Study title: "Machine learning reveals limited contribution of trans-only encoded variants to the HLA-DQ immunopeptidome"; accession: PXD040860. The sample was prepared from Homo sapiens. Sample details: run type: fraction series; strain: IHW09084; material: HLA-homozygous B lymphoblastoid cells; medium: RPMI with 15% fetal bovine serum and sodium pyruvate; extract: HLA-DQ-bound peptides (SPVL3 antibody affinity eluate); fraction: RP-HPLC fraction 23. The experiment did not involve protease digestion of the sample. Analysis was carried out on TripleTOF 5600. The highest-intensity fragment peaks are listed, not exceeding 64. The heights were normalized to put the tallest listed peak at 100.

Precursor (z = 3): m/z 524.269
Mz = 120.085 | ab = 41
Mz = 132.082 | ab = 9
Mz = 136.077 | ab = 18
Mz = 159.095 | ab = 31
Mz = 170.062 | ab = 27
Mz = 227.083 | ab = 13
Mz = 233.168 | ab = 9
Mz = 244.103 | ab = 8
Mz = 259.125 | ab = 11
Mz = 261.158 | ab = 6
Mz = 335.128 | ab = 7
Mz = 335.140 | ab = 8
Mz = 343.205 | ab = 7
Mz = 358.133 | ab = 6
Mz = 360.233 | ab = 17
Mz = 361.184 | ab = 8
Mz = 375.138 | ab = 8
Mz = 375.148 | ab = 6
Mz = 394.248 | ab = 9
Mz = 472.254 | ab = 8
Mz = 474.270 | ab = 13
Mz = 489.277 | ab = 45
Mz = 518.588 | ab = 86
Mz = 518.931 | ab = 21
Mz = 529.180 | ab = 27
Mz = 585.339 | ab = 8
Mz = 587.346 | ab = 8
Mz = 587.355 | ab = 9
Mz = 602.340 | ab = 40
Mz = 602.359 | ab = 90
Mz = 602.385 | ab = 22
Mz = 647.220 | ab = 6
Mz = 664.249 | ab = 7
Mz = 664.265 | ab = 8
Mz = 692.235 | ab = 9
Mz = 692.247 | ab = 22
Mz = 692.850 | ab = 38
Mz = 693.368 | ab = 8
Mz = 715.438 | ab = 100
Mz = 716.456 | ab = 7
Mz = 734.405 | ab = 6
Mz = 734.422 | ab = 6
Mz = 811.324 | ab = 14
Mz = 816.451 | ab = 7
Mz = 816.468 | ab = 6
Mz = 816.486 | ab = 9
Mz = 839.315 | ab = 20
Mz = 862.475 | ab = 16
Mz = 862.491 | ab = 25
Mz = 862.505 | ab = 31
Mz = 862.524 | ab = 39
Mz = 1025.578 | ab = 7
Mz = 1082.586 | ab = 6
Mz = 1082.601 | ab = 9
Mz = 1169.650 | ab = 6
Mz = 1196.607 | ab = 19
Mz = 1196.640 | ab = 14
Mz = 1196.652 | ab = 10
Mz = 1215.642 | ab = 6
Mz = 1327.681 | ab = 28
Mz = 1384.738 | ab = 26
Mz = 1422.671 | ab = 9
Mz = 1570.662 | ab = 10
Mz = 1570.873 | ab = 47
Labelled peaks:
| m/z | ion |
|---|---|
| 136.08 | Imm-Y |
| 261.16 | internal FL |
| 343.21 | y3-NH3 |
| 360.23 | y3 |
| 375.15 | b3 |
| 472.25 | y4-NH3 |
| 489.28 | y4 |
| 518.59 | p-NH3³⁺ |
| 529.18 | b5-NH3 |
| 585.34 | y5-NH3 |
| 602.36 | y5 |
| 692.25 | b6-NH3 |
| 692.85 | y12²⁺ |
| 715.44 | y6 |
| 839.32 | b7-NH3 |
| 862.52 | y7 |
| 1025.58 | y8 |
| 1082.60 | y9 |
| 1196.64 | y10 |
| 1327.68 | y11 |
What it could be:
- WGMNGYFLIERGK [firm, 99%]
PTMs: none; Molecular formula: C73H107N19O18S; Share of listed intensity explained: 49%; Organism: Homo sapiens; Order not fixed by the main ion series: R11-K13